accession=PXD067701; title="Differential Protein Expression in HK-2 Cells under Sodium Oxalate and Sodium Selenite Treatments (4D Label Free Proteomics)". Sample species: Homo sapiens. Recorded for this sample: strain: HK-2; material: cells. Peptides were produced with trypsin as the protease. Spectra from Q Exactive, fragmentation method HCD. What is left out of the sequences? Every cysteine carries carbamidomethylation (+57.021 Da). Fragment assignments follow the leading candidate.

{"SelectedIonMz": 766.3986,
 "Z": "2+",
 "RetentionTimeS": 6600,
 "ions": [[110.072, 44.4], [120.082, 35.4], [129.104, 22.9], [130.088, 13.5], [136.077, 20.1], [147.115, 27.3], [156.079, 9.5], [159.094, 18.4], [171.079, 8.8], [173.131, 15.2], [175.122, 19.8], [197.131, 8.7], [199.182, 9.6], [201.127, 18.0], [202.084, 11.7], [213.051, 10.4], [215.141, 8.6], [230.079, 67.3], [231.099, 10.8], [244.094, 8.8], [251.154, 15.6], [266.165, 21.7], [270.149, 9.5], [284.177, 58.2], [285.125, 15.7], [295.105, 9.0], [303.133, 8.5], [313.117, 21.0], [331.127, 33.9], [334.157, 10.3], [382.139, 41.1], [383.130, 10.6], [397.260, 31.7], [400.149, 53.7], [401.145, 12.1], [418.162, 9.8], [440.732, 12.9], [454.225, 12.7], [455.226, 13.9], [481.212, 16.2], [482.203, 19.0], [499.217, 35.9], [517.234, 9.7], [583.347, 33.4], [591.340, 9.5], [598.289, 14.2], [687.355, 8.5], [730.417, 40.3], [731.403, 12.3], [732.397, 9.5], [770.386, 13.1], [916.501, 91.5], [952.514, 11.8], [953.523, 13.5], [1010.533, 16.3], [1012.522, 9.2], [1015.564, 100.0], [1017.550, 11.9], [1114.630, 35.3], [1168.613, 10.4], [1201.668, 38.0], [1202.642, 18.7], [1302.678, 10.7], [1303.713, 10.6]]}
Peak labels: 147.115 (y1) | 284.177 (y2) | 397.260 (y3) | 583.347 (y4) | 730.417 (y5) | 916.501 (y6) | 1015.564 (y7) | 1114.630 (y8) | 1201.668 (y9) | 230.079 (b2) | 331.127 (b3) | 418.162 (b4) | 517.234 (b5) | 129.104 (y1-H2O) | 130.088 (y1-NH3) | 266.165 (y2-H2O) | 213.051 (b2-NH3) | 313.117 (b3-H2O) | 400.149 (b4-H2O) | 499.217 (b5-H2O) | 598.289 (b6-H2O) | 202.084 (a2) | 303.133 (a3) | 251.154 (int(LH)) | 334.157 (int(WF)) | 110.072 (imm H) | 120.082 (imm F) | 159.094 (imm W)
Peptide: DNTSVVWFWLHK
P(correct): 99%
PTMs: none
Formula: C74H102N18O18
Theoretical neutral mass: 1530.7619 Da
Precursor mass error: +13.5 ppm
Matched intensity: 66%
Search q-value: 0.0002
Organism: Homo sapiens
Termini: one end was not made by the enzyme
Residues whose order the peaks leave open: D1-N2